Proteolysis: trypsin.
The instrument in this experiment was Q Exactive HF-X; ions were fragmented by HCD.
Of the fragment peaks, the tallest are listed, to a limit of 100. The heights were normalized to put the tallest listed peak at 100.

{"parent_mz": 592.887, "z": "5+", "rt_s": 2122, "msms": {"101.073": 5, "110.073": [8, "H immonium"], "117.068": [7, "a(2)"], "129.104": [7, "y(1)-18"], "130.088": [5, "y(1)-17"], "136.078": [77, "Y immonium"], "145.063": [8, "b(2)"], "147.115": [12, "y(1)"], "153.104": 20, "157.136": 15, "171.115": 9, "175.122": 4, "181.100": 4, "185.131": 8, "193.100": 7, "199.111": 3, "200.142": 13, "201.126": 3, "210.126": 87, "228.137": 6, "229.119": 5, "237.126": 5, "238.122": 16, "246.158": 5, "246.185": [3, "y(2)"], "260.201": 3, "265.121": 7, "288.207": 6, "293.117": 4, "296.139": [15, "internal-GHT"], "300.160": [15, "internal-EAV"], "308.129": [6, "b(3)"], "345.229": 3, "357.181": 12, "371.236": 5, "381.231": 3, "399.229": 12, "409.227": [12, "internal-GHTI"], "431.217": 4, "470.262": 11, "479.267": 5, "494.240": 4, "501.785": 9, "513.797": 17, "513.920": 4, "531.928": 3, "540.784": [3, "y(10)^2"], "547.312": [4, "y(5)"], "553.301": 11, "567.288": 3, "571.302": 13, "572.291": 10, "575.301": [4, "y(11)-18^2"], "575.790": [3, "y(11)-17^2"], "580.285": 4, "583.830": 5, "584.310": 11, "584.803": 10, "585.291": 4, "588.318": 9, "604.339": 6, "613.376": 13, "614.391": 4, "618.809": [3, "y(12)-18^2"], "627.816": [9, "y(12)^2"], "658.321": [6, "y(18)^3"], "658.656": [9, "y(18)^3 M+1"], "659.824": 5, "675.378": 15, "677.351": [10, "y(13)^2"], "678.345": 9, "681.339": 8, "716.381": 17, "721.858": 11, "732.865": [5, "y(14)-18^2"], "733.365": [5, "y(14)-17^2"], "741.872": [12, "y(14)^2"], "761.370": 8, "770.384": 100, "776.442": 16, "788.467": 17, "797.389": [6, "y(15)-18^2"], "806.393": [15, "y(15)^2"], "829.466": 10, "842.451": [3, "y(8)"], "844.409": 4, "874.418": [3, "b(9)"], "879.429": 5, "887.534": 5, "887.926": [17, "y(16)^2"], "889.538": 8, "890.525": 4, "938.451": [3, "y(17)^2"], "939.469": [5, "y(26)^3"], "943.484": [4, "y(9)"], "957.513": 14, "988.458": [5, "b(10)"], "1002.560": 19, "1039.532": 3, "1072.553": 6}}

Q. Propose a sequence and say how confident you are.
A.
1) SGYTGGHTINPTYEEVSSHTTGHTEAVK (prob. 99%)
Likely co-fragmented peptide: IDQLQNEVAR, charge 2, m/z 593.32; its peaks: y(1) (175.12), b(2) (229.12), y(2) (246.16), y(3) (345.23), b(3) (357.18), y(5) (588.32), y(6) (716.38), y(7) (829.47), y(9) (1072.55)